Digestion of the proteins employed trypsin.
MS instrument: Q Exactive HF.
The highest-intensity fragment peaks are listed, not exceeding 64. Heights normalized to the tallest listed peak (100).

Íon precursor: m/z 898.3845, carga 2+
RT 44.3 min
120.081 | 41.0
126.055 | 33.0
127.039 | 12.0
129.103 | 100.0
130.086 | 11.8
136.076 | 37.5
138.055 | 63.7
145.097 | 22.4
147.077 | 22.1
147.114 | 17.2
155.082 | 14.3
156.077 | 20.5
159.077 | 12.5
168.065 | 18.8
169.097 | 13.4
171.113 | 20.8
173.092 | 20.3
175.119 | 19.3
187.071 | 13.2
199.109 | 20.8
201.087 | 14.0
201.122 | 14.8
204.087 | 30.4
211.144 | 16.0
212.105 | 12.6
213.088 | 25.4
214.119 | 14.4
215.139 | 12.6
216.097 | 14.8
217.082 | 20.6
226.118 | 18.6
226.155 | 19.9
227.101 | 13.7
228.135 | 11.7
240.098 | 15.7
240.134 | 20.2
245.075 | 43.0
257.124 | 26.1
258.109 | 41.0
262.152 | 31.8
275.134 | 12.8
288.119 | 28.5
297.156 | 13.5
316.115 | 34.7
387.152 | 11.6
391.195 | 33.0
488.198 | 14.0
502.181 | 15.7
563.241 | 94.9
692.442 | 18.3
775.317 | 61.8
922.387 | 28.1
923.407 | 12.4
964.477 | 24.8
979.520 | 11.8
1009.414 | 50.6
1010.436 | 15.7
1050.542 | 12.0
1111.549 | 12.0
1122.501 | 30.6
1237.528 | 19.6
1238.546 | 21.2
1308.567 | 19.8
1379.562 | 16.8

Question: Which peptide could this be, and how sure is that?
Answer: TADEAADLSFPDGDESR - 99%

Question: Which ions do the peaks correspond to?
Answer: 120.081: immonium F, 145.097: a2, 155.082: b2-H2O, 173.092: b2, 175.119: y1, 258.109: internal AAD, 262.152: y2, 288.119: b3, 316.115: internal ADE, 387.152: internal ADEA, 391.195: y3, 488.198: b5, 563.241: y5, 775.317: y7, 922.387: y8, 1009.414: y9, 1122.501: y10, 1237.528: y11, 1308.567: y12